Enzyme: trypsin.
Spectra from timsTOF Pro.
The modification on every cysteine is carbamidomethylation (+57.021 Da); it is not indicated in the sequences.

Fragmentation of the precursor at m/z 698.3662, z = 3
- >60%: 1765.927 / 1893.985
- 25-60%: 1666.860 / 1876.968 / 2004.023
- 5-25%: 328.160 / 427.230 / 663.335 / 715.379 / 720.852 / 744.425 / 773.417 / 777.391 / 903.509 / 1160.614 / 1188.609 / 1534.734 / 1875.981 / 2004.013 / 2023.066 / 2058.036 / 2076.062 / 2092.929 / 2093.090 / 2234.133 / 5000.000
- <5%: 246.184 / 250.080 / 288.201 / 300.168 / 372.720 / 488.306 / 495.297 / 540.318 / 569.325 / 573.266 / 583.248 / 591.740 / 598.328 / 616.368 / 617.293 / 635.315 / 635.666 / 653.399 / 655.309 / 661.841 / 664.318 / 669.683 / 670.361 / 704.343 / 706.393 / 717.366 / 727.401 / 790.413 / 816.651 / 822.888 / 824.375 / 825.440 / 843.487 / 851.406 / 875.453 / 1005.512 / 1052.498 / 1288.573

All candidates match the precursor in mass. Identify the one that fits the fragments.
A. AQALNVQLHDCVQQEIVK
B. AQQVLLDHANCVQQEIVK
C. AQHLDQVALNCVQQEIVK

Candidate B. In terms of matched b and y ions, the counts are 7 for A, 17 for B and 7 for C.

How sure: secure, 99%
Assigned peaks: 246.184 = y2, 300.168 = a3, 328.160 = b3, 372.720 = y6++, 427.230 = b4, 488.306 = y4, 540.318 = b5, 616.368 = y5, 617.293 = b11-NH3++, 653.399 = b6, 663.335 = y11++, 720.852 = y12++, 727.401 = y6-NH3, 744.425 = y6, 777.391 = y13++, 843.487 = y7, 1188.609 = y10, 1666.860 = y14, 1765.927 = y15, 1875.981 = y16-H2O, 1876.968 = y16-NH3, 1893.985 = y16, 2004.023 = y17-H2O, 2093.090 = precursor